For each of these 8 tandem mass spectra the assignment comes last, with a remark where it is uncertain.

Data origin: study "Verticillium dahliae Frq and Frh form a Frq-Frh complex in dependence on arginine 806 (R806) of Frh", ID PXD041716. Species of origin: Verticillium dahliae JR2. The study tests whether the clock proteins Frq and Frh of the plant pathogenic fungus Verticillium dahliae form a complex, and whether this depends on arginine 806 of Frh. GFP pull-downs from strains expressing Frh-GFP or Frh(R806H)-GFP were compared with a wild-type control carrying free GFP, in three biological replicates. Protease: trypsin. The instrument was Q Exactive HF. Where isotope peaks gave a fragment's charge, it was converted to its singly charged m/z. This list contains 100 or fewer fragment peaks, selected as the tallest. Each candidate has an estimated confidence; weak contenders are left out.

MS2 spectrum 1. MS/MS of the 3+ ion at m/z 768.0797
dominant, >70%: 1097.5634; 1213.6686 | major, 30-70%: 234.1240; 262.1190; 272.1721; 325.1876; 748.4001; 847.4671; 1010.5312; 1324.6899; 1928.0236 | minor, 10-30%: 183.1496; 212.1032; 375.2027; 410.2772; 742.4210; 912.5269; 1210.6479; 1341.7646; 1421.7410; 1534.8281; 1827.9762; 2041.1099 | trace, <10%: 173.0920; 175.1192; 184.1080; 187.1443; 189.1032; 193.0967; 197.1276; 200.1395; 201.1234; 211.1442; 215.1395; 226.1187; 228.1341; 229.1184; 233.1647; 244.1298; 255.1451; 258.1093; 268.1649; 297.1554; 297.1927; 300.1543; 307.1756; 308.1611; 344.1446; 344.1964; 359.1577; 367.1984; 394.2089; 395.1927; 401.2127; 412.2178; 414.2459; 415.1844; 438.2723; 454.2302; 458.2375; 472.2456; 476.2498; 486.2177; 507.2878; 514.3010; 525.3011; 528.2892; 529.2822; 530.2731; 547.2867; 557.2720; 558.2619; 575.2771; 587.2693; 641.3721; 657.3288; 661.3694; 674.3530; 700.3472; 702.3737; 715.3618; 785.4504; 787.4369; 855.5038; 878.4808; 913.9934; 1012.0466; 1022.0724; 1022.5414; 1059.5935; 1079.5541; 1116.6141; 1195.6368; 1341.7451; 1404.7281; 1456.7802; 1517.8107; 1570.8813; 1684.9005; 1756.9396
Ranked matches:
1. [Carbamidomethyl]-GFLTAADLDKPGFGLTLNPAAR, probability 70%
Interpreted peaks: 173.09 -> internal TA, 175.12 -> y(1), 184.11 -> internal NP-CO, 187.14 -> internal LT-CO, 197.13 -> internal LT-H2O, 200.14 -> internal LN-CO, 201.12 -> internal DL-CO, 212.10 -> internal NP, 215.14 -> internal LT, 228.13 -> internal LN, 229.12 -> internal DL, 234.12 -> a(2), 244.13 -> internal DK, 258.11 -> internal AAD, 262.12 -> b(2), 300.15 -> internal ADL, 325.19 -> internal LNP, 344.14 -> internal DLD, 359.16 -> internal TAAD, 375.20 -> b(3), 414.25 -> y(4), 415.18 -> internal ADLD, 458.24 -> b(4)-H2O, 476.25 -> b(4), 528.29 -> y(5), 529.28 -> b(5)-H2O, 547.29 -> b(5), 641.37 -> y(6), 715.36 -> b(14)-H2O++, 742.42 -> y(7), 855.50 -> y(8), 878.48 -> y(17)++, 912.53 -> y(9), 913.99 -> y(18)++, 1012.05 -> y(20)-H2O++, 1059.59 -> y(10), 1116.61 -> y(11), 1213.67 -> y(12), 1341.76 -> y(13), 1456.78 -> y(14), 1684.90 -> y(16), 1756.94 -> b(17)-H2O, 1928.02 -> y(19), 2041.11 -> y(20)

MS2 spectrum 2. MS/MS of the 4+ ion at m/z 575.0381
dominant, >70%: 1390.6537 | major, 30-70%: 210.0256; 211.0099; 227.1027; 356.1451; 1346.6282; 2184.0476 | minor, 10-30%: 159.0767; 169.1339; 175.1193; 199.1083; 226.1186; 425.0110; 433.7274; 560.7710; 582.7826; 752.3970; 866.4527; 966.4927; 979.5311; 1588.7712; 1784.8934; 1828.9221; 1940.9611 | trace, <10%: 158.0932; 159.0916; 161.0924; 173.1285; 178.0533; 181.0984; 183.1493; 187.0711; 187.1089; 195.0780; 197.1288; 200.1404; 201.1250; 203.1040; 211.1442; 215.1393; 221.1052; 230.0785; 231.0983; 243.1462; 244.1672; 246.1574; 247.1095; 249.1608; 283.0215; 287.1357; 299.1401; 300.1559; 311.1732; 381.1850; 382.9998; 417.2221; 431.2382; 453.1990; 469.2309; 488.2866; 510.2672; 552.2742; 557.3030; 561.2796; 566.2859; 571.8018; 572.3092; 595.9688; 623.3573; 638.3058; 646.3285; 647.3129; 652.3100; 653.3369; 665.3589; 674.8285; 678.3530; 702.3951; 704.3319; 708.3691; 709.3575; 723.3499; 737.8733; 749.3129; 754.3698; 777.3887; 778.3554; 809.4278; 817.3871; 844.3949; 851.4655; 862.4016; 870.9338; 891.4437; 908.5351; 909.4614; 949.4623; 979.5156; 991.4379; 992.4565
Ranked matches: no peptide assigned

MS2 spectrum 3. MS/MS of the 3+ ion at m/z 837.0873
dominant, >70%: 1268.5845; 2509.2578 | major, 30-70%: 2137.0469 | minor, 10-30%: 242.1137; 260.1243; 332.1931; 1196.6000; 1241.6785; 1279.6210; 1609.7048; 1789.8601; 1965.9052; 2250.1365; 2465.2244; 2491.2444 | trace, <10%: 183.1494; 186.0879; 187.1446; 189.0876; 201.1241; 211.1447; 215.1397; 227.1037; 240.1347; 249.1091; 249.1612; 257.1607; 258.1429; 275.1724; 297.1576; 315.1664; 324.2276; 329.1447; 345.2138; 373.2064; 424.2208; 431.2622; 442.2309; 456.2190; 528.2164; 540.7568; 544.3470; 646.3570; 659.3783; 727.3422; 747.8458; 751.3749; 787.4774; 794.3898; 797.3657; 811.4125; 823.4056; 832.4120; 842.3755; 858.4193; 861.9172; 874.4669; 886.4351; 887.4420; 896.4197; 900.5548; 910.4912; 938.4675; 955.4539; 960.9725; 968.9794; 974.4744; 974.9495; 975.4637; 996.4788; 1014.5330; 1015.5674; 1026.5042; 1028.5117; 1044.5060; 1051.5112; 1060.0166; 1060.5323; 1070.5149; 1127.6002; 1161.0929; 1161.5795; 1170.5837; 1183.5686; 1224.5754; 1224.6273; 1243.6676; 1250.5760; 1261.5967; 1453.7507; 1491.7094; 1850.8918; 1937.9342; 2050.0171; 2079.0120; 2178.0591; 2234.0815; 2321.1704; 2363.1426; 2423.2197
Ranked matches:
1. STAISLFGQLPDPEDIKDIVGQK + a calcium ion in place of two protons (+37.947 Da) (site open), probability 90%
Protein match: Elongation factor 2 (BJF96_g2398, A0A2J8CTE7)
Interpreted peaks: 183.15 -> internal LP-CO, 186.09 -> internal GQ, 189.09 -> b(2), 201.12 -> internal IS, 211.14 -> internal LP, 227.10 -> internal PE, 242.11 -> b(3)-H2O, 257.16 -> y(2)-H2O, 258.14 -> y(2)-NH3, 260.12 -> b(3), 275.17 -> y(2), 315.17 -> y(3)-NH3, 332.19 -> y(3), 345.21 -> a(4), 373.21 -> b(4), 431.26 -> y(4), 442.23 -> b(5)-H2O, 544.35 -> y(5), 659.38 -> y(6), 787.48 -> y(7), 794.39 -> y(14)-NH3++, 858.42 -> y(15)-NH3++, 886.44 -> y(16)-H2O++, 900.55 -> y(8), 968.98 -> y(17)++, 974.95 -> b(18)-NH3++, 1015.57 -> y(9), 1060.02 -> y(19)-H2O++, 1060.53 -> y(19)-NH3++, 1127.60 -> y(10)-NH3, 1161.09 -> y(21)++, 1241.68 -> y(11), 1250.58 -> b(12)-H2O, 1268.58 -> b(12), 1491.71 -> y(13), 1609.70 -> b(15), 1789.86 -> y(16), 1850.89 -> b(17), 1965.91 -> b(18), 2050.02 -> y(18), 2079.01 -> b(19), 2137.05 -> y(19), 2178.06 -> b(20), 2250.14 -> y(20), 2321.17 -> y(21), 2363.14 -> b(22), 2509.26 -> parent

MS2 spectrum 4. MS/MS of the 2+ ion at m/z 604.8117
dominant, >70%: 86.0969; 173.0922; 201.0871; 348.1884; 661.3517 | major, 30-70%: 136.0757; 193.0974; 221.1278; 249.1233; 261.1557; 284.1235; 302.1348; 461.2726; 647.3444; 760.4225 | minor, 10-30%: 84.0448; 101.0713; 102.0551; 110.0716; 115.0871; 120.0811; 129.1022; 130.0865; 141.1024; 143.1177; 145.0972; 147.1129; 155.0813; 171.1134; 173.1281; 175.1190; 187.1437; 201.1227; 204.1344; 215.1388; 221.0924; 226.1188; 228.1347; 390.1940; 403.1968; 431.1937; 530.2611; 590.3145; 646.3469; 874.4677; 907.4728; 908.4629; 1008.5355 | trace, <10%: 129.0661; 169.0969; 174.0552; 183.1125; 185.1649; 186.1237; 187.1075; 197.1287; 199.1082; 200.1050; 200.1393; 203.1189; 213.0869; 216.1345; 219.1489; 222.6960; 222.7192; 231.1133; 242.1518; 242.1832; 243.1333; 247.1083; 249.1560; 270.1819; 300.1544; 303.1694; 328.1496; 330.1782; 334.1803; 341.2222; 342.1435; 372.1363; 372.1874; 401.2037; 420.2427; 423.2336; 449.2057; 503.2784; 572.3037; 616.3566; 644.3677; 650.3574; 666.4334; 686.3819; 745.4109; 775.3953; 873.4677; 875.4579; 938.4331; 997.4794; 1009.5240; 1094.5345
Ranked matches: no reliable match

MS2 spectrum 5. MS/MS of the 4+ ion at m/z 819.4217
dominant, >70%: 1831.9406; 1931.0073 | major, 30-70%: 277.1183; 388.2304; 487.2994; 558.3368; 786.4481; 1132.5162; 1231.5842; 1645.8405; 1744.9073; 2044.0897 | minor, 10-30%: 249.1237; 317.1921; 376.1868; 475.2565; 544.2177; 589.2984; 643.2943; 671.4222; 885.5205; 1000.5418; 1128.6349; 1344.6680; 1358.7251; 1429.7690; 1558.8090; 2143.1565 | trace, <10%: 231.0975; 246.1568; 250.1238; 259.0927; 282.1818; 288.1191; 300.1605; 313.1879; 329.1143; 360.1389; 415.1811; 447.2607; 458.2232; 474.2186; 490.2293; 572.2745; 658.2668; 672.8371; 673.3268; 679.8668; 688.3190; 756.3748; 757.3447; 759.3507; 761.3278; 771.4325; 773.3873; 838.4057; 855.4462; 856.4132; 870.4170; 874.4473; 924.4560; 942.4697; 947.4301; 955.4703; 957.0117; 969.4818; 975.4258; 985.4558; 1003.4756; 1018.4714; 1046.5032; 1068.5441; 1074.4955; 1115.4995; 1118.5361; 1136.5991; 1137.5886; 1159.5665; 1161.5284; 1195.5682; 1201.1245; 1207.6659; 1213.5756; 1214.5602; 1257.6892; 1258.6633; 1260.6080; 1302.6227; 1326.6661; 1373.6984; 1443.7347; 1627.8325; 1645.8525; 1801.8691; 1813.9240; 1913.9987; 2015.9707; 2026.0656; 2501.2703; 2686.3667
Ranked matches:
1. FEVVNPSTEEVIVSVSEATEKDVDIAVAAAR, probability 99%
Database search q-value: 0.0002 | Protein match: Aldehyde dehydrogenase (BJF96_g7982, A0A2J8BVM0) | Cleavage: one end was not made by the enzyme
Interpreted peaks: 231.10 -> internal TE, 246.16 -> y(2), 249.12 -> a(2), 259.09 -> internal EE, 277.12 -> b(2), 288.12 -> internal SEA, 313.19 -> internal VVN, 317.19 -> y(3), 360.14 -> internal TEE, 376.19 -> b(3), 388.23 -> y(4), 415.18 -> internal PSTE, 447.26 -> a(4), 458.22 -> internal KDVD, 474.22 -> internal TEKD, 475.26 -> b(4), 487.30 -> y(5), 558.34 -> y(6), 572.27 -> b(5)-NH3, 589.30 -> b(5), 643.29 -> internal PSTEEV, 671.42 -> y(7), 679.87 -> y(13)++, 773.39 -> b(7), 786.45 -> y(8), 856.41 -> b(8)-H2O, 885.52 -> y(9), 957.01 -> y(19)-H2O++, 985.46 -> b(9)-H2O, 1000.54 -> y(10), 1003.48 -> b(9), 1115.50 -> b(10)-NH3, 1128.63 -> y(11), 1132.52 -> b(10), 1136.60 -> y(22)++, 1201.12 -> y(23)++, 1213.58 -> b(11)-H2O, 1214.56 -> b(11)-NH3, 1231.58 -> b(11), 1257.69 -> y(12), 1302.62 -> b(24)++, 1326.67 -> b(12)-H2O, 1344.67 -> b(12), 1358.73 -> y(13), 1429.77 -> y(14), 1443.73 -> b(13), 1558.81 -> y(15), 1627.83 -> y(16)-H2O, 1645.84 -> y(16), 1744.91 -> y(17), 1813.92 -> y(18)-H2O, 1831.94 -> y(18), 1914.00 -> y(19)-NH3, 1931.01 -> y(19), 2026.07 -> y(20)-H2O, 2044.09 -> y(20), 2143.16 -> y(21), 2686.37 -> y(26)

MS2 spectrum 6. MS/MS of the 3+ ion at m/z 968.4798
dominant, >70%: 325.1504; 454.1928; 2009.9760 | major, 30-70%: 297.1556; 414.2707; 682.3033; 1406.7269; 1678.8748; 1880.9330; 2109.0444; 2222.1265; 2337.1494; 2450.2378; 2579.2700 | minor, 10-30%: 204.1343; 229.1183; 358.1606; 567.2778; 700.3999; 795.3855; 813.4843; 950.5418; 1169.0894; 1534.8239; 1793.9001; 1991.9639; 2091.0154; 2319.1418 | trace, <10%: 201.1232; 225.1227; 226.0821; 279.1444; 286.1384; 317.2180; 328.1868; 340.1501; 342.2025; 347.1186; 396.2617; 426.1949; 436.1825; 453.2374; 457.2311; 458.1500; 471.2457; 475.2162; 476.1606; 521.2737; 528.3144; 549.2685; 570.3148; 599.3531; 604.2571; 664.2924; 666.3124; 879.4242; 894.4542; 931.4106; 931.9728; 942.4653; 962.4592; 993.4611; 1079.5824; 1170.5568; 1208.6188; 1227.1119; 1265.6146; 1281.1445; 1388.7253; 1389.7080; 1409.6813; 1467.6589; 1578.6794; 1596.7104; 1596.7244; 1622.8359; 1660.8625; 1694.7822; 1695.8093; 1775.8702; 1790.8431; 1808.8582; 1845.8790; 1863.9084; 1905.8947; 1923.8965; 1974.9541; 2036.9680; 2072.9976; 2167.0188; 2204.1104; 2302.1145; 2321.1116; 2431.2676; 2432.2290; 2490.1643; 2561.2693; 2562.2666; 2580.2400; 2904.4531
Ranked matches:
1. AN[Ammonia-loss]GVELDLVESDGSKPTEEHLTANPLGK, probability 70%
Interpreted peaks: 201.12 -> internal VE-CO, 204.13 -> y(2), 226.08 -> b(3), 229.12 -> internal VE, 286.14 -> internal GVE, 297.16 -> a(4), 317.22 -> y(3), 325.15 -> b(4), 328.19 -> internal DLV, 340.15 -> internal ELD-H2O, 342.20 -> internal VEL, 347.12 -> internal SDGS, 358.16 -> internal ELD, 396.26 -> y(4)-H2O, 414.27 -> y(4), 426.19 -> a(5), 436.18 -> b(5)-H2O, 454.19 -> b(5), 457.23 -> internal VELD, 471.25 -> internal ELDL, 528.31 -> y(5), 549.27 -> b(6)-H2O, 567.28 -> b(6), 599.35 -> y(6), 664.29 -> b(7)-H2O, 682.30 -> b(7), 700.40 -> y(7), 795.39 -> b(8), 813.48 -> y(8), 894.45 -> b(9), 931.97 -> y(18)-H2O++, 950.54 -> y(9), 1079.58 -> y(10), 1169.09 -> y(22)++, 1208.62 -> y(11), 1281.14 -> y(24)-H2O++, 1388.73 -> y(13)-H2O, 1389.71 -> y(13)-NH3, 1406.73 -> y(13), 1534.82 -> y(14), 1660.86 -> y(16)-H2O, 1678.87 -> y(16), 1695.81 -> b(17), 1793.90 -> y(17), 1863.91 -> y(18)-NH3, 1880.93 -> y(18), 1991.96 -> y(19)-H2O, 2009.98 -> y(19), 2109.04 -> y(20), 2204.11 -> y(21)-H2O, 2222.13 -> y(21), 2319.14 -> y(22)-H2O, 2337.15 -> y(22), 2432.23 -> y(23)-H2O, 2450.24 -> y(23), 2490.16 -> b(24), 2561.27 -> y(24)-H2O, 2562.27 -> y(24)-NH3, 2579.27 -> y(24)

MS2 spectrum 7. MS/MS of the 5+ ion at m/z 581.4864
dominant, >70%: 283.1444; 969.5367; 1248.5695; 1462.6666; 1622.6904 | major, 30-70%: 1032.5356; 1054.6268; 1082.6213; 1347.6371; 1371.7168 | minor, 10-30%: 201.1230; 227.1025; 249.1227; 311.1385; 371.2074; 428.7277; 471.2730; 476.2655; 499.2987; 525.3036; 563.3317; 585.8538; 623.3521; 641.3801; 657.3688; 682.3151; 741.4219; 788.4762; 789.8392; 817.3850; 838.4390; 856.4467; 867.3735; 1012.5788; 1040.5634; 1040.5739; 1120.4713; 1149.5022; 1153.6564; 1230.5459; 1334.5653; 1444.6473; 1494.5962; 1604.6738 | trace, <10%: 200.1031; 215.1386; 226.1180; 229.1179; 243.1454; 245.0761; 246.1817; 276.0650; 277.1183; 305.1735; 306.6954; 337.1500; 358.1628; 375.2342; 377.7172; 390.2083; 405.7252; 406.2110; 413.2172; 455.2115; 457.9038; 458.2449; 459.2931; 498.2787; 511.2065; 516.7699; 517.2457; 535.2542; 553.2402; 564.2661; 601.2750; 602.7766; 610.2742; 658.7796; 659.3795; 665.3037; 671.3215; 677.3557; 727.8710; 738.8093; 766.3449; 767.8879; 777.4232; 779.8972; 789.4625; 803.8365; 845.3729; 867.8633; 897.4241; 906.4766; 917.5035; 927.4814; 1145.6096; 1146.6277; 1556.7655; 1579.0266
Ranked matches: not identified

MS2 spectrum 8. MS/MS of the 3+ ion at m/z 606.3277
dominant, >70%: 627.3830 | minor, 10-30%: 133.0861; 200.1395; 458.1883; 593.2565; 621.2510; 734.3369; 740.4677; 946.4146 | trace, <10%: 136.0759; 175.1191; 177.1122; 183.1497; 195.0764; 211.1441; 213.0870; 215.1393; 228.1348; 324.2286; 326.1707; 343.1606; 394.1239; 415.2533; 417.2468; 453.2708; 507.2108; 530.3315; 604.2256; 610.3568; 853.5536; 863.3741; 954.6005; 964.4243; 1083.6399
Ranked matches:
1. [Carbamidomethyl]-AVDDYIETLIPLLER, probability 70%
Interpreted peaks: 136.08 -> immonium Y, 175.12 -> y(1), 183.15 -> internal IP-CO, 200.14 -> a(2), 211.14 -> internal IP, 215.14 -> internal TL, 228.13 -> b(2), 324.23 -> internal LIP, 343.16 -> b(3), 394.12 -> internal DDY, 417.25 -> y(3), 453.27 -> internal PLLE, 458.19 -> b(4), 507.21 -> internal DDYI, 530.33 -> y(4), 593.26 -> a(5), 610.36 -> y(5)-NH3, 621.25 -> b(5), 627.38 -> y(5), 734.34 -> b(6), 740.47 -> y(6), 853.55 -> y(7), 863.37 -> b(7), 946.41 -> b(8)-H2O, 954.60 -> y(8), 964.42 -> b(8), 1083.64 -> y(9)